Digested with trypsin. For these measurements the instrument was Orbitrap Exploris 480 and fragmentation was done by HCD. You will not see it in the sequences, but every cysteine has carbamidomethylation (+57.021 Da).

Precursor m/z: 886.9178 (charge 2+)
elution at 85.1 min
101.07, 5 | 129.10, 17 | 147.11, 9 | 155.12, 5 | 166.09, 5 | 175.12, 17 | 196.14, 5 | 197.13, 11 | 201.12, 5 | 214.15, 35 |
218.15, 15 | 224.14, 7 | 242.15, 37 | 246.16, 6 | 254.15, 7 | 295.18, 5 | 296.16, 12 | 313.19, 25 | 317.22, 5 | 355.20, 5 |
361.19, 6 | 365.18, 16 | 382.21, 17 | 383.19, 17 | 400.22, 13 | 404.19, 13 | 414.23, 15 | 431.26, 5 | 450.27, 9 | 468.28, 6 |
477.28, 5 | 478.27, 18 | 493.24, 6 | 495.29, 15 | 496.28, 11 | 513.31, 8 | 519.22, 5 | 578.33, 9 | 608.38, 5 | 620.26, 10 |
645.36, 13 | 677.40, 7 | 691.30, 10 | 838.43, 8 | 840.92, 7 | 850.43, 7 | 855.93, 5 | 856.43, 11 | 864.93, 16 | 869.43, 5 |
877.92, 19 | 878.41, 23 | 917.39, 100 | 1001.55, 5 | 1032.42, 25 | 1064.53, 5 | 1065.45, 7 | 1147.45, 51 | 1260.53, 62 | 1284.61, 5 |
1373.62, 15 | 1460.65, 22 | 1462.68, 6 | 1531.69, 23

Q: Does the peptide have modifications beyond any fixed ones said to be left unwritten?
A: Nope.

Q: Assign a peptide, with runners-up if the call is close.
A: QLASILDDPEATDNDR (near certain)

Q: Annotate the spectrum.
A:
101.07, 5 a1 | 129.10, 17 ? | 147.11, 9 ? | 155.12, 5 ? | 166.09, 5 ? | 175.12, 17 y1 | 196.14, 5 ? | 197.13, 11 ? | 201.12, 5 int. SI | 214.15, 35 a2 |
218.15, 15 ? | 224.14, 7 b2-18 | 242.15, 37 b2 | 246.16, 6 ? | 254.15, 7 ? | 295.18, 5 b3-18 | 296.16, 12 b3-17 | 313.19, 25 b3 | 317.22, 5 ? | 355.20, 5 ? |
361.19, 6 ? | 365.18, 16 ? | 382.21, 17 b4-18 | 383.19, 17 b4-17 | 400.22, 13 b4 | 404.19, 13 y3 | 414.23, 15 ? | 431.26, 5 ? | 450.27, 9 ? | 468.28, 6 ? |
477.28, 5 ? | 478.27, 18 ? | 493.24, 6 ? | 495.29, 15 b5-18 | 496.28, 11 b5-17 | 513.31, 8 b5 | 519.22, 5 y4 | 578.33, 9 ? | 608.38, 5 b6-18 | 620.26, 10 y5 |
645.36, 13 ? | 677.40, 7 ? | 691.30, 10 y6 | 838.43, 8 b8-18 | 840.92, 7 ? | 850.43, 7 ? | 855.93, 5 ? | 856.43, 11 ? | 864.93, 16 ? | 869.43, 5 ? |
877.92, 19 parent-18(2+) | 878.41, 23 parent-17(2+) | 917.39, 100 y8 | 1001.55, 5 ? | 1032.42, 25 y9 | 1064.53, 5 b10-18 | 1065.45, 7 ? | 1147.45, 51 y10 | 1260.53, 62 y11 | 1284.61, 5 ? |
1373.62, 15 y12 | 1460.65, 22 y13 | 1462.68, 6 ? | 1531.69, 23 y14